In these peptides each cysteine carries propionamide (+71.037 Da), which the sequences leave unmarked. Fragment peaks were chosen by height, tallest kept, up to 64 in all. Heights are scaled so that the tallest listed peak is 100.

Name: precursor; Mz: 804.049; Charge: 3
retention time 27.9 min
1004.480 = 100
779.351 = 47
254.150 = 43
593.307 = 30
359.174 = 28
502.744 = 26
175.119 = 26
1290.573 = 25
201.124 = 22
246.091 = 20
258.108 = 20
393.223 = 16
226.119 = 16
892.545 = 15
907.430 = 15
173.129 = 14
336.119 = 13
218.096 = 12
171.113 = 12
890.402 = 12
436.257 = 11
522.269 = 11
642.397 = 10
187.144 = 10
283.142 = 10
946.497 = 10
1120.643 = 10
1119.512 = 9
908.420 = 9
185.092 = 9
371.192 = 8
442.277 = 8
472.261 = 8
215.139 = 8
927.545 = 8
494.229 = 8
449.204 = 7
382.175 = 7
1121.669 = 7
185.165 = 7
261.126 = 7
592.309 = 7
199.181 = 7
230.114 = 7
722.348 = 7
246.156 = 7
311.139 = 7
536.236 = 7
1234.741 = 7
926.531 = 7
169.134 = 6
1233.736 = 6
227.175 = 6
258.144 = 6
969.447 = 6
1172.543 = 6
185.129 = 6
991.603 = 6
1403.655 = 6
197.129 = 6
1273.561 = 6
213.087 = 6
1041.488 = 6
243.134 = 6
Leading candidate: ACLISLGYDIGNDPQGEAEFAR - 99%
Modifications: only the fixed ones
Chemical formula: C104H160N28O36S
Calculated mass: 2409.1271 Da
Share of listed intensity explained: 62%
Cleavages seen: 14 of 21
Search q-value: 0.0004
Source protein: Alpha-actinin-1 (ACTN1, P12814)
Precursor neutral mass: 2409.125 Da
Order not shown by the fragments: A1-C2, S5-D9, G11-N12, Q15-G16
Identified fragments:
internal LG 171.113
internal IS-CO 173.129
y1 175.119
internal DP-CO 185.092
internal LI-CO 199.181
internal IS 201.124
internal DP 213.087
a2 218.096
internal PQ 226.119
internal LI 227.175
b2 246.091
y2 246.156
internal GEA 258.108
internal SLG 258.144
internal PQG 283.142
internal GYD 336.119
b3 359.174
y3 393.223
internal LGYD 449.204
b4 472.261
y9-NH3^2 494.229
y9^2 502.744
y4 522.269
y5 593.307
y6 722.348
y8-NH3 890.402
y8 907.430
y9 1004.480
y10 1119.512
y12-NH3 1273.561
y12 1290.573
y13 1403.655

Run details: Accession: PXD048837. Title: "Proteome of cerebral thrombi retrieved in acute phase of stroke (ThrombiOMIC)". The sample is from Homo sapiens. For digestion, trypsin was used. Data were collected with HCD fragmentation on Q Exactive.